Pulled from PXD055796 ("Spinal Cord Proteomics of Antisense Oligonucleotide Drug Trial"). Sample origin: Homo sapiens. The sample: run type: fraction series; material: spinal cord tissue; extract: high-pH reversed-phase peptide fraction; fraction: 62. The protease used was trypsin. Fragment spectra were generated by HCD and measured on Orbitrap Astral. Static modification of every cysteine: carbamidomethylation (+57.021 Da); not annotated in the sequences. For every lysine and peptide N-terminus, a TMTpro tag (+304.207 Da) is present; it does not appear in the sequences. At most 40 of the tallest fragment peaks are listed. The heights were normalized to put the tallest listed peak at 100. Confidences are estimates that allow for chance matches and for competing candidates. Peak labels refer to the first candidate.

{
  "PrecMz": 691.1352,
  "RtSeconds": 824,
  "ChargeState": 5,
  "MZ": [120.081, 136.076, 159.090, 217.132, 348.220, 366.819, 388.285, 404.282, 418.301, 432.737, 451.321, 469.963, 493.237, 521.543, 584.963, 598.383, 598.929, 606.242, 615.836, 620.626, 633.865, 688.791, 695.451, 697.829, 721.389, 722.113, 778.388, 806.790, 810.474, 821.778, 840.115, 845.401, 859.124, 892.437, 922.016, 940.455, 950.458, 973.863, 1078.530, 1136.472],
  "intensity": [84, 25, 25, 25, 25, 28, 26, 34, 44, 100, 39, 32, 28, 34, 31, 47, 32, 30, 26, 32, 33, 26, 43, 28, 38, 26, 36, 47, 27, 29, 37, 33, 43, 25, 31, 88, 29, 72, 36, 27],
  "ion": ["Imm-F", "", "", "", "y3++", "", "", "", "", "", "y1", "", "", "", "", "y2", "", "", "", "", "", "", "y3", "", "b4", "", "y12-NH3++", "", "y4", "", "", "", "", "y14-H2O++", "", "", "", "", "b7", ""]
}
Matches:
#1 GDPFQNDPFAEQQTTSTDPFGGDPFK	60%
Precursor neutral mass: 3450.640 Da